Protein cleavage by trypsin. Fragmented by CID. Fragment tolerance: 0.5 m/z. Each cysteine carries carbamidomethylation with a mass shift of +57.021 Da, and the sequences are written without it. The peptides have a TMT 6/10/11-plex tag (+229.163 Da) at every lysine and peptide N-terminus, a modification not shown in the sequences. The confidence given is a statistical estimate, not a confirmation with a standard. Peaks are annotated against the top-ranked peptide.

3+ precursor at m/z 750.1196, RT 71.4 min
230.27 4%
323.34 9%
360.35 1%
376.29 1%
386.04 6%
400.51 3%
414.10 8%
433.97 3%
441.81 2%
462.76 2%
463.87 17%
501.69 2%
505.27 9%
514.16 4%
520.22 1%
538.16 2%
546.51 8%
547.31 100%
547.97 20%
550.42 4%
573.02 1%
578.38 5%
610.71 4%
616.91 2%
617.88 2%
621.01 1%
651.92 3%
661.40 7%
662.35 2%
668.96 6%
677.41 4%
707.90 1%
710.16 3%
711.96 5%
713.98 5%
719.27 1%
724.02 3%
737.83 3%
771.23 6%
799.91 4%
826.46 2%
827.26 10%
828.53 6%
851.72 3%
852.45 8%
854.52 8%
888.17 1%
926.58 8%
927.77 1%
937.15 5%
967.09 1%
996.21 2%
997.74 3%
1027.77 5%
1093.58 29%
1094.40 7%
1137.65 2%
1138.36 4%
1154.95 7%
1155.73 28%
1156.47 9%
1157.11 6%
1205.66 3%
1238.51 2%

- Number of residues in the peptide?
  Peptide length = 18 residues.

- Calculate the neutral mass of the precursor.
  The calculation (m/z − 1.00728) × 3 returns 2247.337 Da.

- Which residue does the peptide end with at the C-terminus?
  K, that is, lysine.

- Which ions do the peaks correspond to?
  414.10: b2, 463.87: b7^2, 546.51: y3, 547.31: y9^2, 578.38: b9^2, 617.88: b10-H2O^2, 771.23: y6, 827.26: b6, 852.45: b15^2, 926.58: b7, 927.77: b7 13C, 937.15: b17^2, 1027.77: b8, 1093.58: y9, 1094.40: y9 13C, 1155.73: b9

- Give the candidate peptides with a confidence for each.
  IAVSNIVTQPPQPGAIGK
Chance of being right: 99%
Competing matches: -

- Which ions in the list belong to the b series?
  b2, b6, b7, b8, b9, b15 and b17.

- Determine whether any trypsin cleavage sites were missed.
  Zero missed sites.